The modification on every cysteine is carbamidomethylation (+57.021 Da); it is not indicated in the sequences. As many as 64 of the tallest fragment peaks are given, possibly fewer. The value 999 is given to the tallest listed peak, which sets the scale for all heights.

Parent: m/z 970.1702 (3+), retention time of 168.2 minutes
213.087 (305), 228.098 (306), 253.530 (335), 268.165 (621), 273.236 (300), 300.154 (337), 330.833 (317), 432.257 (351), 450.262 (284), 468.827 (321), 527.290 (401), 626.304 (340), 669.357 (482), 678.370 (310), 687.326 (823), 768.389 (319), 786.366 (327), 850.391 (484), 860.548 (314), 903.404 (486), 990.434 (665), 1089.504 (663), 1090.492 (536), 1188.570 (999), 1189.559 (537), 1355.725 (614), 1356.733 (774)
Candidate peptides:
1. MEGLPNVLLEGLAVGQVVVSTDCPTGPR - 0.60
2. something unlisted - 0.40
Fragment assignments: 1188.570 [y11], 687.326 [y6], 990.434 [y9], 1089.504 [y10], 268.165 [int GLP], 903.404 [y8], 527.290 [y5], 300.154 [int EGL]

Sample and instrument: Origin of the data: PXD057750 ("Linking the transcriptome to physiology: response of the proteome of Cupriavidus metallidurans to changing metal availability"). The sample was obtained from Cupriavidus metallidurans CH34. The digesting enzyme was trypsin. The instrument was Orbitrap Exploris 480, and the fragmentation method was HCD.